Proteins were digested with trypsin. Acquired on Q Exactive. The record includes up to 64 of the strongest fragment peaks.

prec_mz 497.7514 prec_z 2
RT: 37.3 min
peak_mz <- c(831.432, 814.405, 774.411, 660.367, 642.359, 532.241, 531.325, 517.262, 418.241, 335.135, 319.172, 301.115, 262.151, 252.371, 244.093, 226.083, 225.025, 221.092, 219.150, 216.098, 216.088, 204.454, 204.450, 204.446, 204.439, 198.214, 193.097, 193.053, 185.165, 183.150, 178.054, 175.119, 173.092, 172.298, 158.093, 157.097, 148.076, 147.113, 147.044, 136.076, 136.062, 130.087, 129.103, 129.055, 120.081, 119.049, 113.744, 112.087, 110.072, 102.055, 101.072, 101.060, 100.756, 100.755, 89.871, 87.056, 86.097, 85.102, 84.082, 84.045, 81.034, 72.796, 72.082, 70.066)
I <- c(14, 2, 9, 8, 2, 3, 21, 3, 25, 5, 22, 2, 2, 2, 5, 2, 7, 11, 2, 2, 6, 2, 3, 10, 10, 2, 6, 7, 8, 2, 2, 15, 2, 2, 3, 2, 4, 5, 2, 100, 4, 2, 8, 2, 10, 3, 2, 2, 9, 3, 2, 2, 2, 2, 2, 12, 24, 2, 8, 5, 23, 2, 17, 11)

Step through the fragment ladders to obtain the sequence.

In neutral form, the 2+ precursor at m/z 497.7514 has a mass of 993.488 Da.

y ladder from the C-terminus, baseline water + proton = 19.018:
y1 175.119: +156.101 = R
y2 262.151: +87.032 = S
y3 319.172: +57.021 = G
y4 418.241: +99.069 = V
y5 531.325: +113.084 = L/I
y6 660.367: +129.042 = E
y7 774.411: +114.044 = N
y8 831.432: +57.021 = G
Remaining mass between the last y ion and MH+: 163.06 = Y

b-ion series, N-terminus onward, starting at 1.007 (a proton):
b2 221.092: +220.085 = a gap consistent with G + Y
b3 335.135: +114.043 = N

YGNELVGSR, calculated mass 993.488 Da, is the peptide that was matched. Caveat: nothing in these steps tells L from I.

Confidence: near certain, 99%
Annotated peaks: 136.076 Imm-Y, 418.241 y4, 86.097 Imm-L/I, 319.172 y3, 531.325 y5, 72.082 Imm-V, 175.119 y1, 831.432 y8, 87.056 Imm-N, 221.092 b2, 774.411 y7, 660.367 y6, 129.103 int. VG-CO, 193.097 a2, 84.045 Imm-E-H2O, 244.093 int. NE, 335.135 b3, 102.055 Imm-E, 158.093 y1-NH3, 301.115 int. GNE, 216.098 int. NE-CO, 814.405 y8-NH3, 262.151 y2, 642.359 y6-H2O, 226.083 int. NE-H2O, 112.087 Imm-R-NH3, 157.097 int. VG